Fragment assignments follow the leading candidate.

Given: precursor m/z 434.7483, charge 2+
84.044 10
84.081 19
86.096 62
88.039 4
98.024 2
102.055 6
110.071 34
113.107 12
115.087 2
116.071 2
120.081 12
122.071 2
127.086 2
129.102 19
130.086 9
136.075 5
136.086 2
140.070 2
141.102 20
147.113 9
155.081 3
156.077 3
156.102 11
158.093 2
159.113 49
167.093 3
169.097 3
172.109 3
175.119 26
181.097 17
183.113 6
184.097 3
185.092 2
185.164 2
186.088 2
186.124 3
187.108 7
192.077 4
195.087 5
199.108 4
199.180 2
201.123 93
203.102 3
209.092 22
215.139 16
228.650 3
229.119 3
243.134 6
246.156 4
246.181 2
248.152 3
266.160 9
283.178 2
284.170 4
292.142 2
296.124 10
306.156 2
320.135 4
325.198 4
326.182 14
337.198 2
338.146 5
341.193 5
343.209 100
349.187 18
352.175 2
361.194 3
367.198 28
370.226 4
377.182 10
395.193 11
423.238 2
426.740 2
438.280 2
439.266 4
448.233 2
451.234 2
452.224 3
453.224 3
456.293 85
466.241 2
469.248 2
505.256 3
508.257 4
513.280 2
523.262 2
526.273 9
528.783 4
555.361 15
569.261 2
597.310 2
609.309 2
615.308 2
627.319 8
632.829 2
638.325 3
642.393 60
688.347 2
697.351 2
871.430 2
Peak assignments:
mz,ion
175.119,y1+ +R
246.156,y2+ +A
343.209,y3+ +P
456.293,y4+ +L
228.650,y4++
555.361,y5+ +V
642.393,y6+ +S
370.226,y7++ +P
158.093,y1-NH3+
325.198,y3-H2O+
326.182,y3-NH3+
438.280,y4-H2O+
439.266,y4-NH3+
209.092,b2-H2O+
296.124,b3-H2O+
395.193,b4-H2O+
102.055,a1+
199.108,a2+
141.102,internal PA-CO
159.113,internal SV-CO
169.097,internal PA
185.092,internal PS
187.108,internal SV
84.044,E-H2O immonium
86.096,L/I immonium
Proposed peptide: EPSVLPAR (firm)
PTMs: none | Chemical formula: C38H65N11O12 | Theoretical neutral mass: 867.4814 Da | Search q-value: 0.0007 | Residues the ladder does not order: none

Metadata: Organism of origin: Lathyrus oleraceus. Sample details: material: chloroplast membrane fraction; extract: sucrose gradient membrane fraction, in-gel tryptic digest. The proteins were cleaved with trypsin. The instrument used was Orbitrap Eclipse.